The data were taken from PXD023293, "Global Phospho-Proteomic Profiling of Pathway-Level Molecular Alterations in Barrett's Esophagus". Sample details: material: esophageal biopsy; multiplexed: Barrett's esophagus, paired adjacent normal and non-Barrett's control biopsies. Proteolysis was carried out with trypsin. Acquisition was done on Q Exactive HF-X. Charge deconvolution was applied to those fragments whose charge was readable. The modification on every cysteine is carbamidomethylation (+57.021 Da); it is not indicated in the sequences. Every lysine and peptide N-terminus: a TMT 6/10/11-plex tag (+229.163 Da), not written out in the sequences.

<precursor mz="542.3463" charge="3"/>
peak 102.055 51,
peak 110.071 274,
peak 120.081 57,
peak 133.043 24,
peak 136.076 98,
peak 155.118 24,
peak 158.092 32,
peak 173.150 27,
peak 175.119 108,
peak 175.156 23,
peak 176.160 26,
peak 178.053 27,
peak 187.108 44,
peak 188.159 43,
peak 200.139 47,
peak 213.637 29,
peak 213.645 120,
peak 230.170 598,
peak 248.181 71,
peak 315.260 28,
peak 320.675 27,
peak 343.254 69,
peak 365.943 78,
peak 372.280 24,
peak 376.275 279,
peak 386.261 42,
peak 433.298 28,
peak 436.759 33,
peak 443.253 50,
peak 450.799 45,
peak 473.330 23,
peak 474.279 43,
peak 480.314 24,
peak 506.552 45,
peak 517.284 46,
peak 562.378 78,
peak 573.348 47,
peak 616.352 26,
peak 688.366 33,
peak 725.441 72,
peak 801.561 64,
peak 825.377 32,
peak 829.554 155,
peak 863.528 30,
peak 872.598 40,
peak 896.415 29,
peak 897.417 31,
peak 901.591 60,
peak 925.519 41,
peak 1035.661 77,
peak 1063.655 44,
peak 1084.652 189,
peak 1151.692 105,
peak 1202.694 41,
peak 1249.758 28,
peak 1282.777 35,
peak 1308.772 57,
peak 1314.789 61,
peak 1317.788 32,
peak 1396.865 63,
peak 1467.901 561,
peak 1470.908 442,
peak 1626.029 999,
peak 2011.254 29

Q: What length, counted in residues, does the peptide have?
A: Its length is 8 residues.

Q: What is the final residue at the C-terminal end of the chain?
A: K, that is, lysine.

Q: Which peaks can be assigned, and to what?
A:
cleaved tag: 230.170
y1: 376.275
b3: 829.554
imm. Y: 136.076
y3: 562.378
a5: 1035.661
y4: 725.441
b1: 343.254
a3: 801.561
imm. E: 102.055
b4++: 450.799
b5: 1063.655
y6: 925.519
y7: 1282.777
b7: 1249.758
a1: 315.260

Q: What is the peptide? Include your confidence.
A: LKEAYSVK
Match confidence: 99%
Next best: none

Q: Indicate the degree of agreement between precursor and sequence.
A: The expected m/z is 542.3462, making the error +0.1 ppm.

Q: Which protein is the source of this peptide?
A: Pre-mRNA-processing-splicing factor 8 (PRPF8, Q6P2Q9), residues 846 to 853.

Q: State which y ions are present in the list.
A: y1, y3, y4, y6 and y7.